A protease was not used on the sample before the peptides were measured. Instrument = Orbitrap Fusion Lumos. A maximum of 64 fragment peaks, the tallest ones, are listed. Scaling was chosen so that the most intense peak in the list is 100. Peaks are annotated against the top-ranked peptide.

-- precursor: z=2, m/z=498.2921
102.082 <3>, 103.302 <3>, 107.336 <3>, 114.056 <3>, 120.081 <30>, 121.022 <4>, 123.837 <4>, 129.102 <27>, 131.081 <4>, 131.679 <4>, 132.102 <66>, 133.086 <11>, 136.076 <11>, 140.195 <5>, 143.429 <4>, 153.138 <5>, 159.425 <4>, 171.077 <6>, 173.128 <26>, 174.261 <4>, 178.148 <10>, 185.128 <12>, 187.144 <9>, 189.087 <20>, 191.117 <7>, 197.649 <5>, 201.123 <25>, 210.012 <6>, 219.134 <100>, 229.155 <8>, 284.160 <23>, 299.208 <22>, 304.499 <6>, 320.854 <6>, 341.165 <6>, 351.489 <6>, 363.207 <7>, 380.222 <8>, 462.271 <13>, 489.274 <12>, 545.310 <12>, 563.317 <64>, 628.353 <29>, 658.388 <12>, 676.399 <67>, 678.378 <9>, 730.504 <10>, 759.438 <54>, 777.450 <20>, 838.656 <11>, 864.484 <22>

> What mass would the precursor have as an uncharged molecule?
It comes to 994.570 Da, via (m/z − 1.00728) × 2.

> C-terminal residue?
Leucine or isoleucine [L/I].

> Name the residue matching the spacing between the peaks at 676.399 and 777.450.
The gap equals 101.051 and corresponds to threonine (T), which has a residue mass of 101.048.

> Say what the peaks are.
219.134 (y2), 676.399 (b6), 132.102 (y1), 563.317 (b5), 759.438 (b7-H2O), 201.123 (y2-H2O), 299.208 (b3), 864.484 (b8), 189.087 (internal-TS), 777.450 (b7), 462.271 (b4), 658.388 (b6-H2O), 545.310 (b5-H2O), 136.076 (immonium Y), 380.222 (b7-H2O++), 171.077 (internal-TS-H2O)

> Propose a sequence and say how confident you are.
KAVYTLTSL
Estimated probability: 0.99

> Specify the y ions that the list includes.
y1 and y2.